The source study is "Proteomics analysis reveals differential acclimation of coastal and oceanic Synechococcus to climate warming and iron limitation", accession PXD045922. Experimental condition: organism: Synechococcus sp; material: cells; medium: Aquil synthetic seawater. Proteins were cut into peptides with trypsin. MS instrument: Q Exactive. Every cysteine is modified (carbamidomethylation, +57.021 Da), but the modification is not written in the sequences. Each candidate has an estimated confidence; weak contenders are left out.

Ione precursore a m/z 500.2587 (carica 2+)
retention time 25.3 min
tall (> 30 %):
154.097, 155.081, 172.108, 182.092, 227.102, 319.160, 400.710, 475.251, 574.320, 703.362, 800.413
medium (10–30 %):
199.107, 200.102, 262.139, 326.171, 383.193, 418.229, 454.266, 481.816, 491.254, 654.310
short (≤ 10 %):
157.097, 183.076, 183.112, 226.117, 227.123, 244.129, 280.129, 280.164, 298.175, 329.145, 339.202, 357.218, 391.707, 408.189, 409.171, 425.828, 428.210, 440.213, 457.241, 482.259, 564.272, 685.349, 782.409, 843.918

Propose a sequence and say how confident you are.
* QAPEVGVGDK 99%

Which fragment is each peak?
800.413 -> y8; 475.251 -> y5; 574.320 -> y6; 227.102 -> internal PE; 172.108 -> a2; 400.710 -> y8^2+; 319.160 -> y3; 182.092 -> b2-18; 703.362 -> y7; 199.107 -> internal PE-28; 491.254 -> precursor-18^2+; 326.171 -> internal PEV; 200.102 -> b2; 383.193 -> internal PEVG; 262.139 -> y2; 418.229 -> y4; 183.076 -> b2-17; 280.129 -> b3-17; 685.349 -> y7-18; 329.145 -> internal GVGD; 409.171 -> b4-17; 408.189 -> b4-18; 482.259 -> internal PEVGV; 564.272 -> b6-18; 391.707 -> y8-18^2+; 782.409 -> y8-18; 457.241 -> y5-18; 244.129 -> y2-18; 157.097 -> internal VG

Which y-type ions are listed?
y2, y3, y4, y5, y6, y7 and y8.

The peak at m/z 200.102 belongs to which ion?
The signal at m/z 200.102 is annotated b2: the first 2 residues (QA), charge 1+.